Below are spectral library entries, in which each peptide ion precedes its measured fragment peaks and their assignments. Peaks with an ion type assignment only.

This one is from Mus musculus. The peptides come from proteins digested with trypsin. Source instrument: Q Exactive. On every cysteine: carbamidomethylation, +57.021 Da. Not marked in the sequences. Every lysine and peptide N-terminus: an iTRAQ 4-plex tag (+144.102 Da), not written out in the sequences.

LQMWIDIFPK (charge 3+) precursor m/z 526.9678
120.0810 95 immonium F
145.1080 37 whole tag
159.0920 61 immonium W
194.6380 15 y2++
230.1980 13 a1+
258.1930 31 b1+
291.2150 58 y1+
386.2520 25 b2+
388.2670 100 y2+
489.2970 9 a3+
517.2920 50 b3+
535.3360 15 y3+
675.3780 13 a4+
703.3690 19 b4+
816.4560 7 b5+
931.4830 41 b6+
Match probability: 0.99

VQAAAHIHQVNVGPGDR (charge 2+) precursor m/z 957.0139
110.0710 23 immonium H
145.1080 78 whole tag
158.0920 35 y1-NH3+
175.1190 61 y1+
244.1780 26 b1+
365.1950 18 internal HQV
372.2360 36 b2+
427.1940 24 y4-NH3+
443.2740 49 b3+
444.2220 19 y4+
479.2380 16 internal HQVN
514.3110 92 b4+
585.3490 100 b5+
694.4120 25 a6+
714.3590 44 y7+
722.4110 20 b6+
941.4800 15 y9+
1078.5370 46 y10+
1191.6260 21 y11+
1328.6820 22 y12+
Match probability: 0.99

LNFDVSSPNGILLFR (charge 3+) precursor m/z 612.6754
120.0810 54 immonium F
145.1090 26 whole tag
157.0970 4 internal SP-CO
158.0920 6 y1-NH3+
167.0810 7 internal SP-H2O
171.1120 6 internal GI
175.1190 40 y1+
185.0920 6 internal SP
212.1030 13 internal PN
230.1980 7 a1+
258.1930 12 b1+
269.1240 10 internal PNG
285.1550 5 internal NGI
305.1610 9 y2-NH3+
322.1870 20 y2+
372.2370 25 b2+
382.2070 5 internal PNGI
435.2700 13 y3+
465.2830 4 y8++
491.3090 12 a3+
519.3040 21 b3+
548.3550 40 y4+
634.3320 100 b4+
661.4380 8 y5+
718.4620 29 y6+
733.4000 20 b5+
802.4230 20 b6-H2O+
815.4800 6 y7-NH3+
820.4350 8 b6+
832.5050 30 y7+
889.4500 8 b7-H2O+
912.5300 8 y8-NH3+
929.5580 34 y8+
Match probability: 0.99

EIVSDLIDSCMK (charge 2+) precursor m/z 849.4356
133.0430 4 immonium C(cam)
145.1080 25 whole tag
201.1230 4 internal DL-CO
213.1600 3 internal IV
229.1180 4 internal DL
246.1570 37 a1+
248.0700 3 internal SC
274.1520 100 b1+
284.1240 3 internal VSD-H2O
291.2150 53 y1+
302.1340 6 internal VSD
316.1500 11 internal SDL
342.2020 3 internal DLI
359.2410 15 a2+
387.2360 67 b2+
415.2190 6 internal IVSD
422.2560 35 y2+
429.2340 4 internal SDLI
458.3100 11 a3+
486.3040 28 b3+
555.3260 6 b4-H2O+
573.3370 7 b4+
582.2860 24 y3+
651.3070 4 y4-H2O+
669.3190 77 y4+
688.3640 53 b5+
766.3330 4 y5-H2O+
767.3240 3 y5-NH3+
773.4540 3 a6+
784.3460 35 y5+
801.4480 13 b6+
897.4300 18 y6+
1010.5150 17 y7+
1029.5580 3 b8+
1125.5400 7 y8+
1194.5649 3 y9-H2O+
1311.6410 9 y10+
1424.7200 3 y11+
Match probability: 0.99